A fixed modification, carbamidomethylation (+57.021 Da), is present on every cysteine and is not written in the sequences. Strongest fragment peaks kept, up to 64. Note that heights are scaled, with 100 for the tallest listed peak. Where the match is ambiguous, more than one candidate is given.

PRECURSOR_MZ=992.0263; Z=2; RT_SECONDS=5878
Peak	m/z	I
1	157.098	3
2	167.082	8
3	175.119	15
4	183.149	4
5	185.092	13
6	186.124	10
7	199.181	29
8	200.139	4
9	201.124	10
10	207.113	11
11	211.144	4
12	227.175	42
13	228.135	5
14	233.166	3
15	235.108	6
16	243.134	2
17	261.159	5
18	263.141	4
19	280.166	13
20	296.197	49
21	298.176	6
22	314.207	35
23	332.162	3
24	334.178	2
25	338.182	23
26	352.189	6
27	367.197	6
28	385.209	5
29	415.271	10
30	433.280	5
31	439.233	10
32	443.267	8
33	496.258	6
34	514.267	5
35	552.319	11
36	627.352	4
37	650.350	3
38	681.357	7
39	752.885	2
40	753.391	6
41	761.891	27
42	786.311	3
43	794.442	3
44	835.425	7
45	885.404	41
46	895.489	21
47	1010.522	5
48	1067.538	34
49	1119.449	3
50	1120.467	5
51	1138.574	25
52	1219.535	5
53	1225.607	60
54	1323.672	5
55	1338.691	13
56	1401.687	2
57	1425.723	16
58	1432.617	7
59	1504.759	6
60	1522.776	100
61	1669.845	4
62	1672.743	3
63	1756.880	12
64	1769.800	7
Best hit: ILSFPSLSAGDTLELTYR, probability 99%
Molecular formula: C90H143N21O29
Error: +1.0 ppm
Intensity explained: 79%
Backbone bonds with an ion: 16 of 17
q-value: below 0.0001
Protein match: Conserved domain protein (MXAN_1193, Q1DD21)
Residues: 708-725
Taxon: Myxococcus xanthus
Order not fixed by the main ion series: none
Assignments: 1522.776 is y14, 1225.607 is y11, 296.197 is b3-H2O, 227.175 is b2, 314.207 is b3, 1067.538 is y9, 199.181 is a2, 761.891 is y14++, 1138.574 is y10, 338.182 is y2, 895.489 is y7, 1425.723 is y13, 175.119 is y1, 280.166 is int(PSL-H2O), 1338.691 is y12, 185.092 is int(PS), 1756.880 is y16, 207.113 is int(SF-CO), 552.319 is y4, 201.124 is int(LS), 439.233 is y3, 167.082 is int(PS-H2O), 443.267 is b4-H2O, 835.425 is y15++, 681.357 is y5, 298.176 is int(PSL), 235.108 is int(SF), 1504.759 is y14-H2O, 385.209 is int(PSLS), 1010.522 is y8, 1669.845 is y15, 627.352 is b6-H2O, 794.442 is y6, 332.162 is int(SFP), 157.098 is int(PS-CO), 752.885 is y14-H2O++, 243.134 is int(LE)

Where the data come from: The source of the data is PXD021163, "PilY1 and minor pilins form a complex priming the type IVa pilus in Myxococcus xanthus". The biological source of the sample is Myxococcus xanthus DK 1622. Conditions of this sample: strain: DK1622 derivative. The protein sample was treated with trypsin for digestion. Instrument | Q Exactive.